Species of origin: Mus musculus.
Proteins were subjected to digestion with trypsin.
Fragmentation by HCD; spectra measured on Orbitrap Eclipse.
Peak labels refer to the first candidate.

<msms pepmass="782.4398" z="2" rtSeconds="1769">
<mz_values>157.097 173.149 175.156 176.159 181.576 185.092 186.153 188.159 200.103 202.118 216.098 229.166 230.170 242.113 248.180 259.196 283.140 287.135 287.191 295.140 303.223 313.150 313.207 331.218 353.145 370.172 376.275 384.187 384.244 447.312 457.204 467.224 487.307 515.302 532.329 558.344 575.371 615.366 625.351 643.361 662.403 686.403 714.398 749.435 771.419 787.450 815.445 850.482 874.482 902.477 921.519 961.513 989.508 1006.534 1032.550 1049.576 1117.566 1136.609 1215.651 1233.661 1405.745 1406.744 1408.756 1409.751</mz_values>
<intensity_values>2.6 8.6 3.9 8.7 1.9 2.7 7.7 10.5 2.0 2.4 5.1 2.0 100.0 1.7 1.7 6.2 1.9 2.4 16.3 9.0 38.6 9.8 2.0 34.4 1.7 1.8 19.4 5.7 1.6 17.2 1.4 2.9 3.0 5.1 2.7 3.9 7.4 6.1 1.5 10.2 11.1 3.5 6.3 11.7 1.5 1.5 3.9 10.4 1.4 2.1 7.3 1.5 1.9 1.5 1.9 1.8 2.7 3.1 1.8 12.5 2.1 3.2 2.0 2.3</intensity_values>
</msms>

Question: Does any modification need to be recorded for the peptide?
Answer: Affirmative: a TMT 6/10/11-plex tag on the N-terminus and a TMT 6/10/11-plex tag on K11.

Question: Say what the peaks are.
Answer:
230.170 → whole tag
303.223 → a1
331.218 → b1
376.275 → y1
447.312 → y2
1233.661 → y10
749.435 → y5
662.403 → y4
850.482 → y6
643.361 → b4
313.150 → internal PSQ
295.140 → internal PSQ-18
575.371 → y3
921.519 → y7
714.398 → b5
615.366 → a4
384.187 → internal PSQA
515.302 → b3
216.098 → internal SQ
815.445 → b6
558.344 → y3-17
686.403 → a5
1136.609 → y9
487.307 → a3
185.092 → internal PS
1117.566 → b9
157.097 → internal PS-28
287.135 → internal SQA
902.477 → b7
200.103 → internal QA
989.508 → b8
1032.550 → y8-17
1215.651 → y10-18
1049.576 → y8
625.351 → b4-18
787.450 → a6
961.513 → a8
874.482 → a7

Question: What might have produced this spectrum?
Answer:
  (+229.16)-TPSQATSSQAK(+229.16), 0.99

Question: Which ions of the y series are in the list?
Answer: y1, y2, y3, y4, y5, y6, y7, y8, y9 and y10.